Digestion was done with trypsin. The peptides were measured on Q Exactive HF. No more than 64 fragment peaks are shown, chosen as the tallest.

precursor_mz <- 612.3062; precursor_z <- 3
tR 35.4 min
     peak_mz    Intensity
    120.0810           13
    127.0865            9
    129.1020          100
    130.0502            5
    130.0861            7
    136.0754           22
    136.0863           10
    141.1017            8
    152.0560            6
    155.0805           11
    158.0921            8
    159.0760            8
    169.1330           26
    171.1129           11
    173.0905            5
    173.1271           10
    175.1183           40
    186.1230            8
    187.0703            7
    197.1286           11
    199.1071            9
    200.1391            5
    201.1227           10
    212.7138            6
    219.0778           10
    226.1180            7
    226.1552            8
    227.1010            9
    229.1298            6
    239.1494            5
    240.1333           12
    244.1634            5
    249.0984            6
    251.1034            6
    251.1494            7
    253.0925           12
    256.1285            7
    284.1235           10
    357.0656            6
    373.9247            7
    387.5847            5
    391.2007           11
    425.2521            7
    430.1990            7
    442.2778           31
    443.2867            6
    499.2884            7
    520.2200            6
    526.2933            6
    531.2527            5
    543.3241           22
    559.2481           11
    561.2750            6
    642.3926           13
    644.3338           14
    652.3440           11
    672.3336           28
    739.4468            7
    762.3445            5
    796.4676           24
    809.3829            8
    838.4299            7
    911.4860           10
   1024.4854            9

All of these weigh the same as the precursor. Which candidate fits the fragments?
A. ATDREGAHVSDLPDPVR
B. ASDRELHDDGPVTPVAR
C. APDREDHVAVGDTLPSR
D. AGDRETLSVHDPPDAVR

Option B, ASDRELHDDGPVTPVAR.

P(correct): 99%
Peak identities: y1-NH3 158.0921, b2 159.0760, y1 175.1183, y2-NH3 229.1298, y4-NH3 425.2521, b4 430.1990, y4 442.2778, b9++ 520.2200, y5-NH3 526.2933, a5 531.2527, y5 543.3241, b5 559.2481, y6 642.3926, a6 644.3338, b6 672.3336, y7 739.4468, y8 796.4676, b7 809.3829, y9 911.4860